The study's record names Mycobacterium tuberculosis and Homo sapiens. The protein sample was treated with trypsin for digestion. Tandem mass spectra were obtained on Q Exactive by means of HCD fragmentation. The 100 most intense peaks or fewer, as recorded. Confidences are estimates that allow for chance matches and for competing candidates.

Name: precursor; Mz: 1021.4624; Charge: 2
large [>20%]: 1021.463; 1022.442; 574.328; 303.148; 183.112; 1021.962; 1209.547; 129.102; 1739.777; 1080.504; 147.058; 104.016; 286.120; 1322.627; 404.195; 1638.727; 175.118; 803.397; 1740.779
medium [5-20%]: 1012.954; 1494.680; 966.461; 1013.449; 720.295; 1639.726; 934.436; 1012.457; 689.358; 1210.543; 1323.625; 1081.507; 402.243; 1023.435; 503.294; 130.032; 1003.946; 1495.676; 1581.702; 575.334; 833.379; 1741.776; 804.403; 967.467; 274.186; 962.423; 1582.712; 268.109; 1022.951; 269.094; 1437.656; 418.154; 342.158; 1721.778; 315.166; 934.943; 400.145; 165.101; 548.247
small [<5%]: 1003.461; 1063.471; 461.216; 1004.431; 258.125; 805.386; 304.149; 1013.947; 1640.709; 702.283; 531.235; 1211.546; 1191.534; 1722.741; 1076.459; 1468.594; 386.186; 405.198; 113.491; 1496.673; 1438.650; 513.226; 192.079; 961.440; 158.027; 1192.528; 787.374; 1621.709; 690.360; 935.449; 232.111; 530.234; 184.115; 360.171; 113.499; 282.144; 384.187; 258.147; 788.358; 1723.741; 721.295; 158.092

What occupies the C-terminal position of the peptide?
Arginine, i.e. R.

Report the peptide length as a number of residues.
18 residues in total.

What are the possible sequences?
  C(pam)KTGSGDIENYNDATQVR (prob. 0.90)

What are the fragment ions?
- 147.06: a1
- 158.09: y1-NH3
- 175.12: y1
- 274.19: y2
- 286.12: b2-NH3
- 303.15: b2
- 304.15: b2 M+1
- 386.19: b3-H2O
- 402.24: y3
- 404.20: b3
- 405.20: b3 M+1
- 461.22: b4
- 503.29: y4
- 530.23: b5-H2O
- 548.25: b5
- 574.33: y5
- 575.33: y5 M+1
- 689.36: y6
- 690.36: y6 M+1
- 702.28: b7-H2O
- 720.30: b7
- 721.30: b7 M+1
- 803.40: y7
- 804.40: y7 M+1
- 805.39: a8
- 833.38: b8
- 934.44: y17++
- 934.94: y17++ M+1
- 935.45: y17++ M+2
- 962.42: b9
- 966.46: y8
- 967.47: y8 M+1
- 1012.46: prec-H2O++
- 1012.95: prec-NH3++
- 1013.45: prec-NH3++ M+1
- 1013.95: prec-NH3++ M+2
- 1021.46: prec++
- 1021.96: prec++ M+1
- 1063.47: y9-NH3
- 1076.46: b10
- 1080.50: y9
- 1081.51: y9 M+1
- 1191.53: y10-H2O
- 1192.53: y10-H2O M+1
- 1209.55: y10
- 1210.54: y10 M+1
- 1211.55: y10 M+2
- 1322.63: y11
- 1323.63: y11 M+1
- 1437.66: y12
- 1438.65: y12 M+1
- 1468.59: b13
- 1494.68: y13
- 1495.68: y13 M+1
- 1496.67: y13 M+2
- 1581.70: y14
- 1582.71: y14 M+1
- 1621.71: y15-NH3
- 1638.73: y15
- 1639.73: y15 M+1
- 1721.78: y16-H2O
- 1722.74: y16-NH3
- 1723.74: y16-NH3 M+1
- 1739.78: y16
- 1740.78: y16 M+1
- 1741.78: y16 M+2

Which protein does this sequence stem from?
Pancreatic alpha-amylase (AMY2A, P04746, Homo sapiens), residues 156 to 173; number of other genes with the same peptide: 2.

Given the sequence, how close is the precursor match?
The error is -3.3 ppm, given a calculated m/z of 1021.4658.

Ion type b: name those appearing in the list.
b2, b3, b4, b5, b7, b8, b9, b10 and b13.